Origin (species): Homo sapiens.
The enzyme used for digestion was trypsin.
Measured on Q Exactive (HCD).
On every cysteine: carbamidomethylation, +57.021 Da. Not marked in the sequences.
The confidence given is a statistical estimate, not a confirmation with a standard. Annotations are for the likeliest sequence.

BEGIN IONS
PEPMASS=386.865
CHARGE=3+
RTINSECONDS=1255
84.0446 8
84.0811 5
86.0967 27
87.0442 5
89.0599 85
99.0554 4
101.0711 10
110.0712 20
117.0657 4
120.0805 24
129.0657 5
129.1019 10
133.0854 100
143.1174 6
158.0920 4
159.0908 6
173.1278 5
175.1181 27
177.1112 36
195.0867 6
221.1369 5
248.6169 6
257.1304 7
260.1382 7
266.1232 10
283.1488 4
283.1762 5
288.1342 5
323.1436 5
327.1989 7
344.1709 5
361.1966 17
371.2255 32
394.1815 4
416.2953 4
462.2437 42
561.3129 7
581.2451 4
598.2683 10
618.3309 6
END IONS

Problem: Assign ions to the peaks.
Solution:
462.2437 → y3
175.1181 → y1
120.0805 → Imm-F
110.0712 → Imm-H
361.1966 → y2
101.0711 → a2
598.2683 → b6
266.1232 → b3
84.0446 → Imm-Q-NH3
561.3129 → y4
618.3309 → y5
159.0908 → Imm-W
344.1709 → y2-NH3
129.0657 → b2
323.1436 → int(GHQ)
394.1815 → b4
158.0920 → y1-NH3
581.2451 → b6-NH3

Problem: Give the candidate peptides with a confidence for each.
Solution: AGHQFGVTWR
Probability correct: 0.99